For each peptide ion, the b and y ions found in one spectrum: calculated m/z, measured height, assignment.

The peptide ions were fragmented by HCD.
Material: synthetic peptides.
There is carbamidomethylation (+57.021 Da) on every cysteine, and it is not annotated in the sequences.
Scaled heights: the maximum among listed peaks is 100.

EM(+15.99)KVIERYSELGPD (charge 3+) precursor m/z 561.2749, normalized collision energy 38
```
(134.045 1%) = y1
(231.098 100%) = y2
(277.085 6%) = b2
(288.119 22%) = y3
(401.203 1%) = y4
(405.180 1%) = b3
(451.742 1%) = b7 2+
(504.249 3%) = b4
(533.273 1%) = b8 2+
(576.790 2%) = b9 2+
(617.333 1%) = b5
(639.322 1%) = y11 2+
(641.311 5%) = b10 2+
(697.853 1%) = b11 2+
(703.370 1%) = y12 2+
(726.364 1%) = b12 2+
(902.476 1%) = b7
(1065.540 1%) = b8
(1152.572 1%) = b9
(1281.614 2%) = b10
```

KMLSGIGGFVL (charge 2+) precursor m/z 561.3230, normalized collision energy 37
```
(132.102 60%) = y1
(231.170 25%) = y2
(260.143 4%) = b2
(344.197 7%) = b7 2+
(373.227 11%) = b3
(517.280 9%) = b5
(630.364 18%) = b6
(687.386 6%) = b7
(744.407 73%) = b8
(891.476 100%) = b9
(990.544 17%) = b10
```

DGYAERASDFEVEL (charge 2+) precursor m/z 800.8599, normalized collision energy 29
```
(132.102 8%) = y1
(173.056 1%) = b2
(261.145 13%) = y2
(336.119 9%) = b3
(360.213 4%) = y3
(407.156 3%) = b4
(483.202 4%) = b9 2+
(489.255 1%) = y4
(536.199 1%) = b5
(556.736 6%) = b10 2+
(621.257 18%) = b11 2+
(670.791 4%) = b12 2+
(692.300 4%) = b6
(763.337 4%) = b7
(850.369 9%) = b8
(965.396 30%) = b9
(1065.521 1%) = y9
(1112.464 21%) = b10
(1194.564 2%) = y10
(1241.507 100%) = b11
(1265.601 2%) = y11
(1340.575 42%) = b12
(1469.618 6%) = b13
```

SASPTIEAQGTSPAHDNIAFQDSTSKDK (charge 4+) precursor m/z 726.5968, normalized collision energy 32
```
(147.113 16%) = y1
(159.076 100%) = b2
(246.108 40%) = b3
(262.140 14%) = y2
(333.177 8%) = y6 2+
(343.161 4%) = b4
(390.235 6%) = y3
(390.690 8%) = y7 2+
(444.209 7%) = b5
(454.720 14%) = y8 2+
(477.267 19%) = y4
(528.254 28%) = y9 2+
(563.772 9%) = y10 2+
(578.314 22%) = y5
(591.952 8%) = y16 3+
(665.346 62%) = y6
(677.336 8%) = y12 2+
(686.336 7%) = b7
(716.338 6%) = y20 3+
(718.344 20%) = b15 2+
(734.849 7%) = y13 2+
(740.017 12%) = y21 3+
(780.373 81%) = y7
(783.031 10%) = y22 3+
(803.379 30%) = y14 2+
(820.726 7%) = y23 3+
(838.897 10%) = y15 2+
(854.409 8%) = y24 3+
(881.416 14%) = b26 3+
(885.431 7%) = b9
(887.424 85%) = y16 2+
(889.421 10%) = b18 2+
(908.432 58%) = y8
(930.940 28%) = y17 2+
(981.464 27%) = y18 2+
(1009.974 80%) = y19 2+
(1055.500 52%) = y9
(1074.004 13%) = y20 2+
(1109.522 36%) = y21 2+
(1126.537 32%) = y10
(1174.043 19%) = y22 2+
(1227.585 5%) = b13
(1230.585 9%) = y23 2+
(1281.109 5%) = y24 2+
(1353.664 9%) = y12
(1468.691 10%) = y13
(1605.750 6%) = y14
```

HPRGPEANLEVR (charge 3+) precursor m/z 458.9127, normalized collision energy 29
```
(175.119 7%) = y1
(224.624 1%) = b4 2+
(235.119 1%) = b2
(273.151 1%) = b5 2+
(274.187 15%) = y2
(337.672 6%) = b6 2+
(373.191 5%) = b7 2+
(391.220 1%) = b3
(403.230 5%) = y3
(430.212 9%) = b8 2+
(486.754 3%) = b9 2+
(516.314 4%) = y4
(551.275 9%) = b10 2+
(570.810 3%) = y10 2+
(600.810 1%) = b11 2+
(619.336 100%) = y11 2+
(630.357 3%) = y5
(674.337 2%) = b6
(701.394 4%) = y6
(745.374 2%) = b7
(859.417 2%) = b8
(984.511 1%) = y9
```

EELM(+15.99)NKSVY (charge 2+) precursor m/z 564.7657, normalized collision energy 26
```
(182.081 100%) = y1
(259.092 16%) = b2
(281.150 11%) = y2
(368.182 1%) = y3
(372.177 6%) = b3
(379.181 1%) = y6 2+
(381.179 1%) = b6 2+
(424.695 6%) = b7 2+
(435.723 14%) = y7 2+
(474.229 5%) = b8 2+
(496.277 4%) = y4
(500.244 1%) = y8 2+
(519.212 2%) = b4
(610.320 11%) = y5
(633.255 1%) = b5
(757.355 15%) = y6
(761.350 3%) = b6
(848.382 16%) = b7
(870.439 17%) = y7
(947.450 27%) = b8
(999.482 1%) = y8
```

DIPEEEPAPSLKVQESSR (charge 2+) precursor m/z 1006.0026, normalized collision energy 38
```
(175.119 14%) = y1
(229.118 6%) = b2
(262.151 4%) = y2
(326.171 3%) = b3
(349.183 23%) = y3
(455.214 2%) = b4
(478.226 11%) = y4
(517.285 6%) = y9 2+
(565.812 47%) = y10 2+
(584.256 1%) = b5
(601.330 9%) = y11 2+
(606.284 26%) = y5
(649.857 16%) = y12 2+
(705.353 43%) = y6
(714.378 2%) = y13 2+
(778.899 2%) = y14 2+
(833.448 28%) = y7
(843.421 3%) = y15 2+
(891.947 12%) = y16 2+
(946.532 12%) = y8
(1033.564 14%) = y9
(1130.616 82%) = y10
(1201.654 17%) = y11
(1298.706 100%) = y12
(1427.749 7%) = y13
(1556.792 2%) = y14
```

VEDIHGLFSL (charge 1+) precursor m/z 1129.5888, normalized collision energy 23
```
(594.288 46%) = b5
(651.310 30%) = b6
(673.367 46%) = y6
(764.394 88%) = b7
(786.451 39%) = y7
(901.478 13%) = y8
(911.462 100%) = b8
(998.494 36%) = b9
```

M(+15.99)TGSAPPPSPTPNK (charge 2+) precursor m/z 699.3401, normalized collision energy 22
```
(147.113 1%) = y1
(249.090 17%) = b2
(261.156 1%) = y2
(306.112 4%) = b3
(358.208 7%) = y3
(393.144 9%) = b4
(459.256 1%) = y4
(464.181 37%) = b5
(467.753 8%) = y9 2+
(503.272 1%) = y10 2+
(556.309 5%) = y5
(561.234 3%) = b6
(575.299 1%) = y12 2+
(625.822 1%) = y13 2+
(643.341 1%) = y6
(740.394 2%) = y7
(755.339 1%) = b8
(837.446 8%) = y8
(842.371 3%) = b9
(934.499 100%) = y9
(1005.536 10%) = y10
(1040.472 3%) = b11
(1092.568 5%) = y11
(1149.590 10%) = y12
(1250.638 1%) = y13
```

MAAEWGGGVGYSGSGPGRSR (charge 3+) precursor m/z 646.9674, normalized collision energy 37
```
(175.119 13%) = y1
(203.085 32%) = b2
(262.151 2%) = y2
(274.122 25%) = b3
(387.204 2%) = y8 2+
(403.165 7%) = b4
(512.252 4%) = y10 2+
(540.763 17%) = y11 2+
(590.297 5%) = y12 2+
(618.808 7%) = y13 2+
(647.318 44%) = y14 2+
(675.829 100%) = y15 2+
(768.869 63%) = y16 2+
(773.401 3%) = y8
(833.390 17%) = y17 2+
(860.433 7%) = y9
(868.909 26%) = y18 2+
(904.427 18%) = y19 2+
(1023.497 2%) = y10
(1080.518 5%) = y11
```